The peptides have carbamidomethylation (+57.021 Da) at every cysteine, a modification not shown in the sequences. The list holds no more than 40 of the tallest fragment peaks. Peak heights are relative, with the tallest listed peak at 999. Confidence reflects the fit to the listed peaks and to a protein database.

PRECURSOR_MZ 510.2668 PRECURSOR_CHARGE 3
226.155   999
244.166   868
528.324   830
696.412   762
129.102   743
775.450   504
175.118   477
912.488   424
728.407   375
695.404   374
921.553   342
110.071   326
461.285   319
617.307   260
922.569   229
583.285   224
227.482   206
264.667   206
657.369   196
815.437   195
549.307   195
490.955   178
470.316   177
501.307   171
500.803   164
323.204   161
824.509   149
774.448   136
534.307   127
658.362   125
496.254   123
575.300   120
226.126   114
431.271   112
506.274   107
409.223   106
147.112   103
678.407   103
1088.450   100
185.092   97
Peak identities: [(175.118, "y1"), (431.271, "y3"), (528.324, "y4"), (264.667, "y4++"), (657.369, "y5"), (728.407, "y6"), (815.437, "y7"), (912.488, "y8"), (617.307, "b5")]
Shortlist:
  KICSQPSAEPQKR | 0.99
Chemical formula: C63H109N21O21S | Matched intensity: 27% | Backbone bonds with an ion: 7 of 12 | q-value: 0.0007 | From protein: Surfeit locus protein 6 (SURF6, Q0VCY3) | Protein's organism: Bos taurus | Measured neutral mass: 1527.779 Da | Residues the ladder does not order: K1-Q5, Q11-K12

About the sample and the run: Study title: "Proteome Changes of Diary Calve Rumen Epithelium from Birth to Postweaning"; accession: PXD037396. The material is from Bos taurus. The sample: strain: Holstein; material: rumen epithelium. Proteins were proteolysed with trypsin. The instrument in this experiment was Q Exactive HF; ions were fragmented by HCD.